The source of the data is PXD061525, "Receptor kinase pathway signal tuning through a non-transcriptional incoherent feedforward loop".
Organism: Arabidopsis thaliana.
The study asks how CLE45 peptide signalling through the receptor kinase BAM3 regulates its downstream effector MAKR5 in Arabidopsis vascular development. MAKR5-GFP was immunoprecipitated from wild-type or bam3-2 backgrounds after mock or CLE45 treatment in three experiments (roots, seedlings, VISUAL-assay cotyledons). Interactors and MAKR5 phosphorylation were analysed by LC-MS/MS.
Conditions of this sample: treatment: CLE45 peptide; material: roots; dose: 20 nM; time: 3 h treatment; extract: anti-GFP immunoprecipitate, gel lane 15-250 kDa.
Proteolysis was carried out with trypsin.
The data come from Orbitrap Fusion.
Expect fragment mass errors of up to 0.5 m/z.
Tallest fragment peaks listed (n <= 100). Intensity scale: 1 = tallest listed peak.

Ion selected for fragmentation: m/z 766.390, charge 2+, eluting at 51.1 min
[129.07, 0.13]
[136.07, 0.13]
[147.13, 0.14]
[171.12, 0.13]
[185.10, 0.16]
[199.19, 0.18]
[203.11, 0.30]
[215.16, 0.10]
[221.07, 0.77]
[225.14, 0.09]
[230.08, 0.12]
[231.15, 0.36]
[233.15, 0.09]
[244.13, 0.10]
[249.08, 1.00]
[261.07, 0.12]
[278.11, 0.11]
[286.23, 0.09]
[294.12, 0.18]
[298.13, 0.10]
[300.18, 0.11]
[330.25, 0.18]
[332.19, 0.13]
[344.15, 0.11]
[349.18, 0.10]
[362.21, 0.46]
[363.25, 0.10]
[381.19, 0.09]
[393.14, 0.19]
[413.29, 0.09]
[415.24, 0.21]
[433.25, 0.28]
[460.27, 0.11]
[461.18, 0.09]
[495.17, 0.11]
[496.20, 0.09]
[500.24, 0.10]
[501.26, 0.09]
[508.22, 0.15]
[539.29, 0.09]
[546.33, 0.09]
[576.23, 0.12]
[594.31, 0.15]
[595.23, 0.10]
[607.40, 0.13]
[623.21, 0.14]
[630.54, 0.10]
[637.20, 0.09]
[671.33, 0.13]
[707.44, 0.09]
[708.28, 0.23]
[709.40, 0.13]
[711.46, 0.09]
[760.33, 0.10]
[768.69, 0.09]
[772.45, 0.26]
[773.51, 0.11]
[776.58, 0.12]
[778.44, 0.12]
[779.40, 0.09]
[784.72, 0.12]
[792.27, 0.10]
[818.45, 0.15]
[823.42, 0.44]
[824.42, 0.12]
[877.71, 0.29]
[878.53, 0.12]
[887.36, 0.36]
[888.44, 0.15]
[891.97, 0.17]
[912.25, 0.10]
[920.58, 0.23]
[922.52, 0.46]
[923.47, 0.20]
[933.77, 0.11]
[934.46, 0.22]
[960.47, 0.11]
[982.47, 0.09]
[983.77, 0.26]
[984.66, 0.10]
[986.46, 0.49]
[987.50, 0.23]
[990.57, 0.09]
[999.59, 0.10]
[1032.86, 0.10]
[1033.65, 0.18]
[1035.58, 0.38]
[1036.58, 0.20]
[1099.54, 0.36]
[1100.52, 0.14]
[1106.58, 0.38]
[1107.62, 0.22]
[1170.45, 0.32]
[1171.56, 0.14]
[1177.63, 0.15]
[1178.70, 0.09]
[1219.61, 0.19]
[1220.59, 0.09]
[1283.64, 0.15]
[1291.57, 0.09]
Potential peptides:
* TFLALVDTYDVM[+15.9949]K [0.99]
Modified residues: oxidation on M12
Monoisotopic mass: 1530.7640 Da
Residues whose order the peaks leave open: T1-F2
Fragment assignments: 249.08 = b2 | 221.07 = a2 | 986.46 = y8 | 362.21 = b3 | 1099.54 = y9 | 887.36 = y7 | 231.15 = b2-H2O | 1170.45 = y10 | 433.25 = b4 | 772.45 = y6 | 987.50 = y8 13C | 415.24 = b4-H2O | 393.14 = y3 | 294.12 = y2 | 1283.64 = y11 | 508.22 = y4 | 888.44 = y7 13C | 1171.56 = y10 13C | 1100.52 = y9 13C | 147.13 = y1 | 129.07 = y1-H2O | 671.33 = y5 | 136.07 = imm Y | 344.15 = b3-H2O | 773.51 = y6 13C | 363.25 = b3 13C | 760.33 = b7 | 546.33 = b5